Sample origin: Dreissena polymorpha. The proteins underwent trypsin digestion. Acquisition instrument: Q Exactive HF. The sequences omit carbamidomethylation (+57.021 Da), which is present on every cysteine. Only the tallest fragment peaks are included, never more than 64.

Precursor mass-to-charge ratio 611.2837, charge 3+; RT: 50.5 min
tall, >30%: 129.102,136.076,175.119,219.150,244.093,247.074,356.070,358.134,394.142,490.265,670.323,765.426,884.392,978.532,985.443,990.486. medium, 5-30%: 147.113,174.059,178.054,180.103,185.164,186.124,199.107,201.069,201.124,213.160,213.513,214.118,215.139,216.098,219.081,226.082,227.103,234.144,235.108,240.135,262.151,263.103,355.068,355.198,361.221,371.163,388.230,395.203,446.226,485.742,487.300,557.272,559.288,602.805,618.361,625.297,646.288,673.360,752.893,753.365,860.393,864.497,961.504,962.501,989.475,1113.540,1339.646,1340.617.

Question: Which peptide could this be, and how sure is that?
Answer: MDFVPEKTMQTEGYR
Conf.: very strong, 99%

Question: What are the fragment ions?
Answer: b2+ = 247.074 | y8+ = 985.443 | b3+ = 394.142 | y7+ = 884.392 | y1+ = 175.119 | y11++ = 670.323 | Imm-Y = 136.076 | y6+ = 753.365 | y9+ = 1113.540 | y5+ = 625.297 | b11-NH3++ = 646.288 | y9++ = 557.272 | y11+ = 1339.646 | internal PEK = 355.198 | a2+ = 219.081 | y3+ = 395.203

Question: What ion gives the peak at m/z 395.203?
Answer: m/z 395.203 is assigned as y3+, that is, the last 3 residues (GYR), charge 1+.

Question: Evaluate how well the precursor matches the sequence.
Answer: Since the calculated m/z is 611.2833, the error works out to +0.7 ppm.

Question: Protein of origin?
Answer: Uncharacterized protein (DPMN_026955, A0A9D4LS11), residues 1 to 15.

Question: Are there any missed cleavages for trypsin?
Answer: The chain stayed uncut after K7, which makes 1.